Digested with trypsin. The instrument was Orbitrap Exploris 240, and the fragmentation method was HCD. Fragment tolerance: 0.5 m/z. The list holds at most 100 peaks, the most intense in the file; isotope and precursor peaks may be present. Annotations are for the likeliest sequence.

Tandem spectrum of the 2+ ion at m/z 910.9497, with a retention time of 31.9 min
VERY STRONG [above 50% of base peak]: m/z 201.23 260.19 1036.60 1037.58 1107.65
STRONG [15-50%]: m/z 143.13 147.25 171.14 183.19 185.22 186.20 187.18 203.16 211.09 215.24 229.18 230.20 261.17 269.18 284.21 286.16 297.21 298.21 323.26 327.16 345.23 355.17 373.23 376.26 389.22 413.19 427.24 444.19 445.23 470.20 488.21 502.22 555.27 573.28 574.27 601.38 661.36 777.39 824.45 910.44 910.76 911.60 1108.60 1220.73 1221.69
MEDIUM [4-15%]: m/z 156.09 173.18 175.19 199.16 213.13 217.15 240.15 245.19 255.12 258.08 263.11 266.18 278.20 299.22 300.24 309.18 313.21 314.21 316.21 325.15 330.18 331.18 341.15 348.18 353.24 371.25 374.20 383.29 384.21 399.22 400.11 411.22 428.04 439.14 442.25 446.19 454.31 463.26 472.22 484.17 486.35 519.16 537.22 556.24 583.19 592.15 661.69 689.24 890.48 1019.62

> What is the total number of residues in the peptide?
A total of 17 residues.

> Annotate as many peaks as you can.
* 147.25 = y1
* 260.19 = y2
* 331.18 = y3
* 445.23 = y4
* 574.27 = y5
* 661.36 = y6
* 824.45 = y7
* 1036.60 = y9
* 1107.65 = y10
* 1220.73 = y11
* 229.18 = b2
* 316.21 = b3
* 488.21 = b5
* 601.38 = b6
* 313.21 = y3-H2O
* 314.21 = y3-NH3
* 427.24 = y4-H2O
* 211.09 = b2-H2O
* 413.19 = b4-H2O
* 583.19 = b6-H2O
* 201.23 = a2
* 573.28 = a6
* 470.20 = b5-H2O or y8++
* 446.19 = y4 isotope
* 1037.58 = y9 isotope
* 1108.60 = y10 isotope
* 1221.69 = y11 isotope

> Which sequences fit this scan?
EVSDGIIAPDYSENALK - near certain, 99%